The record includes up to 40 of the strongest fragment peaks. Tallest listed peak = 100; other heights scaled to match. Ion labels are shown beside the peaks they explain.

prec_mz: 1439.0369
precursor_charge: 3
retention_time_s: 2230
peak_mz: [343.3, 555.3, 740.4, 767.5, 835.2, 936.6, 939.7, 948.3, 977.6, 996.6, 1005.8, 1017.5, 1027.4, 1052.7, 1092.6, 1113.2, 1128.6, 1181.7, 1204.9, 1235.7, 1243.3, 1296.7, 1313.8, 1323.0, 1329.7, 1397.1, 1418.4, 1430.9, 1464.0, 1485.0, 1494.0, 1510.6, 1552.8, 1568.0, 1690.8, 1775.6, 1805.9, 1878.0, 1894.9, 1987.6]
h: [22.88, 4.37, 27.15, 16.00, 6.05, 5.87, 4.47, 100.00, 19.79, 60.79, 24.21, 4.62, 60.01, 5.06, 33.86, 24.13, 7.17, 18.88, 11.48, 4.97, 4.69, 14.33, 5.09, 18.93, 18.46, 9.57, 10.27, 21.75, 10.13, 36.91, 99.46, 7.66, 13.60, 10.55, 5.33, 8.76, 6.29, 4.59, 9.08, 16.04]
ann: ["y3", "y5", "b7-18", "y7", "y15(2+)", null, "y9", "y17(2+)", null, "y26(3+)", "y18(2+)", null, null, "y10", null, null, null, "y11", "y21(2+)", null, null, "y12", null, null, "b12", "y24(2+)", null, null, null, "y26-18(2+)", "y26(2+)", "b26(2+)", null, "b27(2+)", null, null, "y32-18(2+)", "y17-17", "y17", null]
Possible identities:
#1 LLSYLPANNVEDPPRVEPWDDPERTDDELGDIVPDAPR | good
Monoisotopic mass: 4314.0717 Da | Intensity explained: 65% | Backbone bonds with an ion: 13 of 37 | Order not shown by the fragments: L1-D12, R15-E17, P18-D20, P22-E23, R24-D26, G30-D31, I32-V33, P34-D35, A36-R38

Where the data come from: Conditions of this sample: run type: fraction series; organism: Candidatus Nanohaloarchaeum antarcticus with Halorubrum lacusprofundi (enrichment co-culture); material: cells (whole cell protein extract); extract: SDS-PAGE gel slice, in-gel trypsin digest; fraction: gel slice below 52 kDa. The sample was digested using trypsin. The measurements were made on Orbitrap Fusion Lumos. Expect fragment mass errors of up to 0.5 m/z.